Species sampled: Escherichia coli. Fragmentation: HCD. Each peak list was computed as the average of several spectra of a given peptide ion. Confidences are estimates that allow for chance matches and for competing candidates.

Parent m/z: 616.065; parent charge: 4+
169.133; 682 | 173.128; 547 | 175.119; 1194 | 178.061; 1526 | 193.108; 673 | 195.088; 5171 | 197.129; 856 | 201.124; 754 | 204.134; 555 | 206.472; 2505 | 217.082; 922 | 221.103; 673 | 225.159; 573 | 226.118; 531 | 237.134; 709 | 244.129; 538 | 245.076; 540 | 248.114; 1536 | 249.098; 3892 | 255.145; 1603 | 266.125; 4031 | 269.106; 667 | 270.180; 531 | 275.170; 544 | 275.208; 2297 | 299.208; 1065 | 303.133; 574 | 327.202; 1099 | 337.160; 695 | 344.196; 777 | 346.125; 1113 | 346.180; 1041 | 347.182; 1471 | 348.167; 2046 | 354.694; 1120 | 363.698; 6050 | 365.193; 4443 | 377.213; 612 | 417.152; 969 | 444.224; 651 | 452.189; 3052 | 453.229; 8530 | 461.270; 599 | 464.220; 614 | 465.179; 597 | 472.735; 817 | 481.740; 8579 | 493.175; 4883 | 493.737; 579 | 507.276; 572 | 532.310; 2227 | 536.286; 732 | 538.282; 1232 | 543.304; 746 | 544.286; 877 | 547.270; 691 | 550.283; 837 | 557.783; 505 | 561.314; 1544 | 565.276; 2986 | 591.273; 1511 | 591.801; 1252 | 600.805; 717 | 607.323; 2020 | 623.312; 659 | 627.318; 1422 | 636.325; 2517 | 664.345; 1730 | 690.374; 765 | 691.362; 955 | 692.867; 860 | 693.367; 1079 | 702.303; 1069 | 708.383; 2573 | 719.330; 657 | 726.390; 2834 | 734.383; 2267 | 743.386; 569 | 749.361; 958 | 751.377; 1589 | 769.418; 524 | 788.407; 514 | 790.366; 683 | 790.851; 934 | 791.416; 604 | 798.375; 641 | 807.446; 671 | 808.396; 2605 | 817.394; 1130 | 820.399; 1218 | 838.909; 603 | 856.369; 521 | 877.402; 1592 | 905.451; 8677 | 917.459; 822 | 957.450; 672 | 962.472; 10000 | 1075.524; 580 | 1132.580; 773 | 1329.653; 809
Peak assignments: 204.13 is y2 +GK, 275.17 is y3 +A, 591.27 is y6 +SND, 719.33 is y7 +Q, 790.37 is y8 +A, 877.40 is y9 +S, 507.28 is b4, 493.74 is b8^2, 550.28 is b9^2 +I, 600.81 is b10^2 +T, 636.33 is b11^2 +A, 692.87 is b12^2 +L, 743.39 is b13^2 +T, 702.30 is y7-NH3, 591.80 is b10-H2O^2, 627.32 is b11-H2O^2, 734.38 is b13-H2O^2, 693.37 is b12^2 isotope
Interpretation: VNRHPHMNITALTVSAQSNDAGK - 0.90
Modified residues: none
Formula: C102H169N35O34S
Matched intensity: 12%
Protein match: N-acetyl-gamma-glutamyl-phosphate reductase (argC, P11446)
Protein's organism: Escherichia coli